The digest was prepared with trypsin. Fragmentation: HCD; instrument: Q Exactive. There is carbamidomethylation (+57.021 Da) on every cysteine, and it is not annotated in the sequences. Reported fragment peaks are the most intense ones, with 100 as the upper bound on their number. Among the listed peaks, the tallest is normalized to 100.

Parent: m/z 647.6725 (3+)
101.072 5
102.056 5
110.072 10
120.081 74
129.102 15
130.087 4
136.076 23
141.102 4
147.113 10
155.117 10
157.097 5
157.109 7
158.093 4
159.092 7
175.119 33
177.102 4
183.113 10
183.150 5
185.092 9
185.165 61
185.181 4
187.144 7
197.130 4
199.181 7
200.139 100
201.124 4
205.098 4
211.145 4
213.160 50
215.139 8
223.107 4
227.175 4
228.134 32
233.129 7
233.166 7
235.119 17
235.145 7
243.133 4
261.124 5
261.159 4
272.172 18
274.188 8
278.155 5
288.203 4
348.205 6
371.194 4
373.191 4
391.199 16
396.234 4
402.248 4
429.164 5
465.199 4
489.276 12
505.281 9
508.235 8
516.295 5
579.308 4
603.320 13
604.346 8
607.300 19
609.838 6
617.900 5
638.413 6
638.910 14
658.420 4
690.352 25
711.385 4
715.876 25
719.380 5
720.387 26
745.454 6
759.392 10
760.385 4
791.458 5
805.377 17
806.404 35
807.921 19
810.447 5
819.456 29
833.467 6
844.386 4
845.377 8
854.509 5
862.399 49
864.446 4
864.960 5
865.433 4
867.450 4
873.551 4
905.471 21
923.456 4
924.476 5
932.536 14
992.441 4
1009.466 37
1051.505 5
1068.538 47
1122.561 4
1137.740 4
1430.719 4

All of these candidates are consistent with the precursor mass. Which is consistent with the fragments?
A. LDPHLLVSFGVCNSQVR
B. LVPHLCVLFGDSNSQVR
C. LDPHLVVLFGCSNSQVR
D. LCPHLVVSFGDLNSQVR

Answer: B

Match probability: 0.98
Fragment matches: int(QV-CO) = 200.139 | immonium F = 120.081 | a2 = 185.165 | b2 = 213.160 | y8 = 862.399 | y9 = 1009.466 | y1 = 175.119 | int(QV) = 228.134 | b7 = 819.456 | b6 = 720.387 | y6 = 690.352 | y16-H2O++ = 905.471 | int(PHLCV) = 607.300 | y7 = 805.377 | int(PH) = 235.119 | b8 = 932.536 | y5 = 603.320 | y4 = 489.276 | immonium H = 110.072 | y2 = 274.188 | int(PHLC) = 508.235 | y8-NH3 = 845.377 | int(LF-CO) = 233.166 | y1-H2O = 157.109 | int(PHL) = 348.205 | immonium Q = 101.072 | a7 = 791.458 | int(FG) = 205.098 | y10 = 1122.561 | y9-NH3 = 992.441 | y1-NH3 = 158.093 | int(LCV) = 373.191 | int(FG-CO) = 177.102 | y8-H2O = 844.386 | int(VP) = 197.130 | int(LF) = 261.159 | y3 = 402.248